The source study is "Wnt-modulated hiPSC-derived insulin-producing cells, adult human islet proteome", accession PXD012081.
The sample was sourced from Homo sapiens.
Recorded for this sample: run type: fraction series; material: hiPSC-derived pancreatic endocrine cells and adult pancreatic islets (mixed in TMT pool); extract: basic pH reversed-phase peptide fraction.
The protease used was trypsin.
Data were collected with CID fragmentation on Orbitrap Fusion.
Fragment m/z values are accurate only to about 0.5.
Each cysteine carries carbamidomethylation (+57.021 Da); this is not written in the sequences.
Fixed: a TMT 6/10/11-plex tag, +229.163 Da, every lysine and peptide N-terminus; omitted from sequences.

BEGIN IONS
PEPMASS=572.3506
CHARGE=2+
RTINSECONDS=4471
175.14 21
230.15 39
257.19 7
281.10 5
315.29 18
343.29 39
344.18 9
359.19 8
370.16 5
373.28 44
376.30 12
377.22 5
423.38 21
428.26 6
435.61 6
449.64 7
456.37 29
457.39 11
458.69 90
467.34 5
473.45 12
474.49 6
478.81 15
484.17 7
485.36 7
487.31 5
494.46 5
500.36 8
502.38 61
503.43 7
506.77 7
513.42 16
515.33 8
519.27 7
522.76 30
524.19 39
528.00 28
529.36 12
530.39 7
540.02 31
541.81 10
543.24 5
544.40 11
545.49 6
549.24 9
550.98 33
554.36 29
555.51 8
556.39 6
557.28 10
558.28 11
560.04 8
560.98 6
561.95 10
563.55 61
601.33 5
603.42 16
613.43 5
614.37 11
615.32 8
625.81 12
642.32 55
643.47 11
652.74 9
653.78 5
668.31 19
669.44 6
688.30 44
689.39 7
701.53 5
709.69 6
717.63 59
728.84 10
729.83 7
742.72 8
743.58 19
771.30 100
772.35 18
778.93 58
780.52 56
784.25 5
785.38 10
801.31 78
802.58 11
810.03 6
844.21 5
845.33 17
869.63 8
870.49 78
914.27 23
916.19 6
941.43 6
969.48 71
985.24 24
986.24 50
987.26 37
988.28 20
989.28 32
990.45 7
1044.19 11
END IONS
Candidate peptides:
1. LLGEEVVR | almost certain, 99%
Mass error: +0.4 ppm | Backbone bonds with an ion: 7 of 7 | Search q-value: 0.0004 | Taxon: Homo sapiens | Measured neutral mass: 1142.687 Da
Explained peaks: y_1 at 175.14 | y_2-17 at 257.19 | a_1 at 315.29 | b_1 at 343.29 | y_3 at 373.28 | a_2 at 428.26 | b_2 at 456.37 | b_2 13C at 457.39 | y_4-18 at 484.17 | y_4 at 502.38 | y_4 13C at 503.43 | b_3 at 513.42 | p-18(2+) at 563.55 | y_5-18 at 613.43 | y_5-17 or a_4 at 614.37 | b_4 at 642.32 | b_4 13C at 643.47 | y_6 at 688.30 | y_6 13C at 689.39 | b_5 at 771.30 | b_5 13C at 772.35 | y_7 at 801.31 | b_6 at 870.49 | b_7 at 969.48